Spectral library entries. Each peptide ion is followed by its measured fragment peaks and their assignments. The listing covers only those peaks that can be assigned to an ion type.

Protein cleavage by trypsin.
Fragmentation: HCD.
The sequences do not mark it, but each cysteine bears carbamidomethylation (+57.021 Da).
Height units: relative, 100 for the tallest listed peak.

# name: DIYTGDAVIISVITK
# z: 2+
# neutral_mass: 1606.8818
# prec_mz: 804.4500
129.102:18 (y1-H2O)|130.086:12 (y1-NH3)|136.075:100 (immonium Y)|147.113:25 (y1)|201.123:82 (a2)|229.117:44 (b2)
237.123:18 (internal YT-CO)|248.159:15 (y2)|265.119:17 (internal YT)|343.160:8 (internal GDAV)|361.243:11 (y3)|392.181:13 (b3)
437.166:11 (internal YTGD)|460.312:8 (y4)|493.229:8 (b4)|547.346:25 (y5)|660.428:26 (y6)|773.516:38 (y7)
872.580:20 (y8)|943.620:13 (y9)|1058.635:11 (y10)|1115.666:45 (y11)|1216.716:36 (y12)|1379.779:13 (y13)
//
Certainty: 99%

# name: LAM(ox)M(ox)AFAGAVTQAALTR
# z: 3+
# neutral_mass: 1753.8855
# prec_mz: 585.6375
120.081:80 (immonium F)|175.119:37 (y1)|268.168:10 (b3-CH4SO)|276.166:13 (y2)|389.248:12 (y3)|460.287:50 (y4)
531.326:84 (y5)|659.382:49 (y6)|697.309:9 (b6)|760.430:100 (y7)|825.359:32 (b8)|859.500:9 (y8)
896.401:33 (b9)
//
Certainty: 99%